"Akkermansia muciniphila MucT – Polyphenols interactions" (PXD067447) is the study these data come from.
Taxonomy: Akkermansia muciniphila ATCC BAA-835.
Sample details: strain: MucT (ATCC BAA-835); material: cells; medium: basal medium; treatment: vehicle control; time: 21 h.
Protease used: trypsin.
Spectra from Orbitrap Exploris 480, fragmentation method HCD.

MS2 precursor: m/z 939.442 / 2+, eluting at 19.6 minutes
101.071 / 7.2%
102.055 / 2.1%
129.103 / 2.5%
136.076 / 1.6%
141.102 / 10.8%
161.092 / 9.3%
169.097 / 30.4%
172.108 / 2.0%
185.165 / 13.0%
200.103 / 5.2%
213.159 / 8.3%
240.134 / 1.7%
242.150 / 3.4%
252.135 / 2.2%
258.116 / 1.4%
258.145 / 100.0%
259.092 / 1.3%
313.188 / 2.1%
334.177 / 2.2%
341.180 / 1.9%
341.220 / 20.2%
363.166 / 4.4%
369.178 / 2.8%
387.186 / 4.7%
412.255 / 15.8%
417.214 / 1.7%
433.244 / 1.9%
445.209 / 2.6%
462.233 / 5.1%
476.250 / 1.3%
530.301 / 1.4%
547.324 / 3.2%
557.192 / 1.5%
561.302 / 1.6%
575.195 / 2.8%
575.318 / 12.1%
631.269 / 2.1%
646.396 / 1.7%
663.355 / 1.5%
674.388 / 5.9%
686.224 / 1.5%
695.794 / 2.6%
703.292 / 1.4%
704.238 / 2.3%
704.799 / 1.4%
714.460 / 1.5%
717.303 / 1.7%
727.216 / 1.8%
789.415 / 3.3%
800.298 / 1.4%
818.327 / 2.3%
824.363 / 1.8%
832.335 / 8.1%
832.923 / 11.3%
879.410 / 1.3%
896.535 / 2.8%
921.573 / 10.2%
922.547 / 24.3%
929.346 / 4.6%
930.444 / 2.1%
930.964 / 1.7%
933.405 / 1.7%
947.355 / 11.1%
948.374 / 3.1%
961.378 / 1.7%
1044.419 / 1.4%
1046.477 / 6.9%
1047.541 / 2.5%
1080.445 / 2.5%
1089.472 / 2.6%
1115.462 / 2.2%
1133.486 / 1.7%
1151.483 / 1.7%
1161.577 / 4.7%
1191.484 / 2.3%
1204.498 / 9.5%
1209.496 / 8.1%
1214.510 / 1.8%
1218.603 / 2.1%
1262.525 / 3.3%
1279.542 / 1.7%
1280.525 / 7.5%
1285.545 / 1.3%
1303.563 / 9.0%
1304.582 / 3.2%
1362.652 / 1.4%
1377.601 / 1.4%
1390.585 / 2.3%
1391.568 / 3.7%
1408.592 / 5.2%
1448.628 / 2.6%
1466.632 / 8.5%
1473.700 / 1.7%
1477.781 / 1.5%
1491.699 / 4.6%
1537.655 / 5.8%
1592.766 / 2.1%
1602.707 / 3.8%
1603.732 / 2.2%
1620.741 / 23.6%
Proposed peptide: VIQAYVDKEN[Deamidated]GGSEEPAA [fairly confident, 95%]
Modifications: deamidation on N10; Molecular formula: C80H124N20O32; Monoisotopic mass: 1876.8691 Da; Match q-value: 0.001; Source protein: Large ribosomal subunit protein uL10 (rplJ, B2UQY4); Location: 150-167; Neutral mass: 1876.869 Da; Order not shown by the fragments: V1-I2, G12-S13
Peak labels: 101.071 -> imm. Q | 102.055 -> imm. E | 136.076 -> imm. Y | 141.102 -> int PA-CO | 161.092 -> y2 | 169.097 -> int PA | 172.108 -> int QA-CO | 185.165 -> a2 | 200.103 -> int QA | 213.159 -> b2 | 240.134 -> y3-H2O | 242.150 -> int IQ | 258.145 -> y3 | 259.092 -> int EE | 313.188 -> int IQA | 334.177 -> int AYV | 341.220 -> b3 | 363.166 -> int QAY | 369.178 -> y4-H2O | 387.186 -> y4 | 412.255 -> b4 | 462.233 -> int QAYV | 476.250 -> int IQAY | 547.324 -> a5 | 575.318 -> b5 | 646.396 -> a6 | 674.388 -> b6 | 717.303 -> y8 | 789.415 -> b7 | 824.363 -> y16-H2O(2+) | 832.335 -> y9 | 930.444 -> precursor-H2O(2+) | 961.378 -> y10 | 1089.472 -> y11 | 1161.577 -> b10 | 1204.498 -> y12 | 1218.603 -> b11 | 1285.545 -> y13-H2O | 1303.563 -> y13 | 1362.652 -> b13 | 1448.628 -> y14-H2O | 1466.632 -> y14 | 1473.700 -> b14-H2O | 1491.699 -> b14 | 1537.655 -> y15 | 1620.741 -> b15